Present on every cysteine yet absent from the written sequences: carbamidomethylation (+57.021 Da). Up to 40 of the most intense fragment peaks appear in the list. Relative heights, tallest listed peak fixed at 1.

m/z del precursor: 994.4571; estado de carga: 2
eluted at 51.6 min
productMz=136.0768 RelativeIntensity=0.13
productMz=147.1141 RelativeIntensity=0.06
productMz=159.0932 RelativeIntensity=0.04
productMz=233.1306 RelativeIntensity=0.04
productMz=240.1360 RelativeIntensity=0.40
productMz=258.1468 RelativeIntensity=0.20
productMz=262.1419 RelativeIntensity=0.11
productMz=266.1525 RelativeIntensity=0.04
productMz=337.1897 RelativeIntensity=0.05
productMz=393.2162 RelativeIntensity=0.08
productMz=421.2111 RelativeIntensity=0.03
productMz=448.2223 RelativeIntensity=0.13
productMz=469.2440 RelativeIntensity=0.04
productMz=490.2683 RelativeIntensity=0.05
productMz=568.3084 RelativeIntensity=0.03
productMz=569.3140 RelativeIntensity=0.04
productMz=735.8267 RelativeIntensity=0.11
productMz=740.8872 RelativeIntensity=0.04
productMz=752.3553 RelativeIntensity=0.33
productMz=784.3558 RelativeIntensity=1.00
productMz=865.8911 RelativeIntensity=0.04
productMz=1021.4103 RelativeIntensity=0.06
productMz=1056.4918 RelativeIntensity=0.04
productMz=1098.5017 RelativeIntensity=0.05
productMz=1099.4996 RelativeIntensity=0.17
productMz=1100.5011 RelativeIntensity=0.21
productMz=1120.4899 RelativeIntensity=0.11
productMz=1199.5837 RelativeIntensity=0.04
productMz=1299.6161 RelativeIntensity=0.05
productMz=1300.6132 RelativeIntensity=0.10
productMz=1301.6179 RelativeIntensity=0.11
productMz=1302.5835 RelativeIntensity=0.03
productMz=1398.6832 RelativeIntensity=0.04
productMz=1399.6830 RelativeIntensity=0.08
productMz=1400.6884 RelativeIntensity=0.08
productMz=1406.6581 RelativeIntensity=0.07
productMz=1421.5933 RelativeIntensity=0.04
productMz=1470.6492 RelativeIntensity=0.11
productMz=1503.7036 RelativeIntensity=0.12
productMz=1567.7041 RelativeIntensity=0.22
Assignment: ASVYPPAANM(+15.99)EYMVWDK (confidence 0.55) / ASVYPPAANMEYM(+15.99)VWDK (confidence 0.30)
Protein match: Peptidase inhibitor R3HDML (R3HDML, Q9H3Y0)
Location: 75-91
Protein's organism: Homo sapiens
Annotation (best match):
productMz=136.0768 RelativeIntensity=0.13 ion=imm(Y)
productMz=147.1141 RelativeIntensity=0.06 ion=y(1)
productMz=159.0932 RelativeIntensity=0.04 ion=imm(W)
productMz=233.1306 RelativeIntensity=0.04 ion=?
productMz=240.1360 RelativeIntensity=0.40 ion=b(3)-18
productMz=258.1468 RelativeIntensity=0.20 ion=b(3)
productMz=262.1419 RelativeIntensity=0.11 ion=y(2)
productMz=266.1525 RelativeIntensity=0.04 ion=int(PPA)
productMz=337.1897 RelativeIntensity=0.05 ion=int(PPAA)
productMz=393.2162 RelativeIntensity=0.08 ion=a(4)
productMz=421.2111 RelativeIntensity=0.03 ion=b(4)
productMz=448.2223 RelativeIntensity=0.13 ion=y(3)
productMz=469.2440 RelativeIntensity=0.04 ion=?
productMz=490.2683 RelativeIntensity=0.05 ion=?
productMz=568.3084 RelativeIntensity=0.03 ion=?
productMz=569.3140 RelativeIntensity=0.04 ion=?
productMz=735.8267 RelativeIntensity=0.11 ion=y(12)^2
productMz=740.8872 RelativeIntensity=0.04 ion=?
productMz=752.3553 RelativeIntensity=0.33 ion=y(13)-64^2
productMz=784.3558 RelativeIntensity=1.00 ion=y(13)^2
productMz=865.8911 RelativeIntensity=0.04 ion=y(14)^2
productMz=1021.4103 RelativeIntensity=0.06 ion=?
productMz=1056.4918 RelativeIntensity=0.04 ion=?
productMz=1098.5017 RelativeIntensity=0.05 ion=?
productMz=1099.4996 RelativeIntensity=0.17 ion=?
productMz=1100.5011 RelativeIntensity=0.21 ion=?
productMz=1120.4899 RelativeIntensity=0.11 ion=?
productMz=1199.5837 RelativeIntensity=0.04 ion=?
productMz=1299.6161 RelativeIntensity=0.05 ion=?
productMz=1300.6132 RelativeIntensity=0.10 ion=?
productMz=1301.6179 RelativeIntensity=0.11 ion=?
productMz=1302.5835 RelativeIntensity=0.03 ion=?
productMz=1398.6832 RelativeIntensity=0.04 ion=?
productMz=1399.6830 RelativeIntensity=0.08 ion=?
productMz=1400.6884 RelativeIntensity=0.08 ion=?
productMz=1406.6581 RelativeIntensity=0.07 ion=y(12)-64
productMz=1421.5933 RelativeIntensity=0.04 ion=?
productMz=1470.6492 RelativeIntensity=0.11 ion=y(12)
productMz=1503.7036 RelativeIntensity=0.12 ion=y(13)-64
productMz=1567.7041 RelativeIntensity=0.22 ion=y(13)

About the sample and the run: The origin of the sample is Homo sapiens. Protease: trypsin. Fragmentation | HCD.